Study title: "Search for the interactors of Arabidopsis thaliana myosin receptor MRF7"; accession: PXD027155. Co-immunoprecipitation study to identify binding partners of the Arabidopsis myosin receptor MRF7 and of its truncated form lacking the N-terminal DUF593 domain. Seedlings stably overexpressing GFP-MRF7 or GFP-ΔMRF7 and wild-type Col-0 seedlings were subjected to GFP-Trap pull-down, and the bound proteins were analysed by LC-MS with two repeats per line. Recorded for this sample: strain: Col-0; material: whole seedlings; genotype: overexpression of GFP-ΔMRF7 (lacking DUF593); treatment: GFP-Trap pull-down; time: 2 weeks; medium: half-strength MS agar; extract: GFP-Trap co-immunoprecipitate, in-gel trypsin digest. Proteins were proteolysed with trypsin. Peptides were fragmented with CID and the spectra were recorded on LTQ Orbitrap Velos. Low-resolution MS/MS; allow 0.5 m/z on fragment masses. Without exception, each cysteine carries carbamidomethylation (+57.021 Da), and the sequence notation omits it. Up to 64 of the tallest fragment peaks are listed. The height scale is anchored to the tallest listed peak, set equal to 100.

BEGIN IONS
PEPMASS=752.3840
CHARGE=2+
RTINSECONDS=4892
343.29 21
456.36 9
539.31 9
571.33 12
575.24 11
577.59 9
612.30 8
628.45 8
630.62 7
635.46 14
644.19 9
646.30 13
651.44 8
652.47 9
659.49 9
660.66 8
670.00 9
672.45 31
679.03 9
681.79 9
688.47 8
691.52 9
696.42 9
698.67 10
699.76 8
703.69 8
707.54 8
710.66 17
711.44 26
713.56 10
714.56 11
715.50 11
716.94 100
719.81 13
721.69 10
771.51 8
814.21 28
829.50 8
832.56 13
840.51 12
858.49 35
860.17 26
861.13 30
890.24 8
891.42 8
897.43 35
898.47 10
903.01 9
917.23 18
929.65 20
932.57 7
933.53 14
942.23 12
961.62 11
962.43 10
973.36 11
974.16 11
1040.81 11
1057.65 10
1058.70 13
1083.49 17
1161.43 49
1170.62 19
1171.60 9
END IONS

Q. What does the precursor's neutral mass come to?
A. Result 1502.753 Da; calc: (m/z − 1.00728) × 2.

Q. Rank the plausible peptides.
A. [Acetyl]-SSTQEASVTDLPVK (99%)

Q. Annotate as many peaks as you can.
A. 343.29: y3, 456.36: y4, 571.33: y5, 575.24: b5, 628.45: b6-H2O, 646.30: b6, 672.45: y6, 771.51: y7, 832.56: b8, 840.51: y8-H2O, 858.49: y8, 929.65: y9, 933.53: b9, 1058.70: y10, 1161.43: b11

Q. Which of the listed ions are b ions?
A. b5, b6, b8, b9 and b11.